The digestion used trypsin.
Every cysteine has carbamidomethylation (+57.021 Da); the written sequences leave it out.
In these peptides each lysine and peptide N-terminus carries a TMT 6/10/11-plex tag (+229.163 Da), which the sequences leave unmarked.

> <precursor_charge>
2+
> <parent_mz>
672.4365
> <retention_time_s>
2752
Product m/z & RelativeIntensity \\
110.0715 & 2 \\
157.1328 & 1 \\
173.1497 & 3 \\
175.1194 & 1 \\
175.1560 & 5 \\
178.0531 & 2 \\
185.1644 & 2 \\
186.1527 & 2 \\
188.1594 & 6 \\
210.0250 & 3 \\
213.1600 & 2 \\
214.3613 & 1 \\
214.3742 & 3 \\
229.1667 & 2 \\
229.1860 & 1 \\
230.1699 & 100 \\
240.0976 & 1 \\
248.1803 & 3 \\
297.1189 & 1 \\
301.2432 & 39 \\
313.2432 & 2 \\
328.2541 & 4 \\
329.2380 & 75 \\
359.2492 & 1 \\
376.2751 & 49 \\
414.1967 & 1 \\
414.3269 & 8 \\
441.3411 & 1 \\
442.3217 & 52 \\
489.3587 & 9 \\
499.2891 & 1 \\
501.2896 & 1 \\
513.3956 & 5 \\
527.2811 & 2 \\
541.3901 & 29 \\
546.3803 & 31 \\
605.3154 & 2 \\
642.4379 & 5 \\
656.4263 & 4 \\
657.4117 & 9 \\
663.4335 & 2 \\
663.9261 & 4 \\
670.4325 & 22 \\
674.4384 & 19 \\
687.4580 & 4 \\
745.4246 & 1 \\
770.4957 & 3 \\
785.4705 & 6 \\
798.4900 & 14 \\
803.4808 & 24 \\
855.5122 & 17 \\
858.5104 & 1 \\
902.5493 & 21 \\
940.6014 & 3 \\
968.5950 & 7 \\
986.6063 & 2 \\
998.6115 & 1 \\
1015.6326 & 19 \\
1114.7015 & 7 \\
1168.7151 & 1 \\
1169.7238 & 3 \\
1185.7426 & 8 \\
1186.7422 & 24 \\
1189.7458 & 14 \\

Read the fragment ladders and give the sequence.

Precursor m/z 672.4365, charge 2+, neutral mass 1342.858 Da.

y series, read from the C-terminus, starting from water plus a proton (19.018):
y1 376.2751: +357.2573 = K(+229.16)
y2 489.3587: +113.0836 = L/I
y3 546.3803: +57.0216 = G
y4 674.4384: +128.0581 = Q
y5 803.4808: +129.0424 = E
y6 902.5493: +99.0685 = V
y7 1015.6326: +113.0833 = L/I
Difference between MH+ and the last y ion: 328.23 = V with the terminal +229.16

The b ions, taken from the N-terminus, build up from a proton (1.007):
b1 329.2380: +328.2307 = V with the terminal +229.16
b2 442.3217: +113.0837 = L/I
b3 541.3901: +99.0684 = V
b4 670.4325: +129.0424 = E
b5 798.4900: +128.0575 = Q
b6 855.5122: +57.0222 = G
b7 968.5950: +113.0828 = L/I
What remains between the final b ion and the whole peptide (MH+, less water)? 357.26 = K(+229.16)

Matched peptide: VIVEQGIK. Calculated mass: 1342.859 Da. The masses do not tell L from I, so that choice is not read from the ladders.

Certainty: near certain, 99%
Annotated peaks:
m/z 230.1699: intact tag
m/z 329.2380: b1+
m/z 442.3217: b2+
m/z 376.2751: y1+
m/z 301.2432: a1+
m/z 546.3803: y3+
m/z 541.3901: b3+
m/z 803.4808: y5+
m/z 670.4325: b4+
m/z 902.5493: y6+
m/z 674.4384: y4+
m/z 1015.6326: y7+
m/z 855.5122: b6+
m/z 798.4900: b5+
m/z 657.4117: y4-NH3+
m/z 489.3587: y2+
m/z 414.3269: a2+
m/z 968.5950: b7+
m/z 785.4705: y5-H2O+
m/z 513.3956: a3+
m/z 642.4379: a4+
m/z 656.4263: y4-H2O+
m/z 663.9261: parent-NH3++
m/z 770.4957: a5+
m/z 940.6014: a7+
m/z 185.1644: internal-IV-CO
m/z 663.4335: parent-H2O++
m/z 213.1600: internal-IV
m/z 998.6115: y7-NH3+
m/z 414.1967: internal-VEQG
m/z 359.2492: y1-NH3+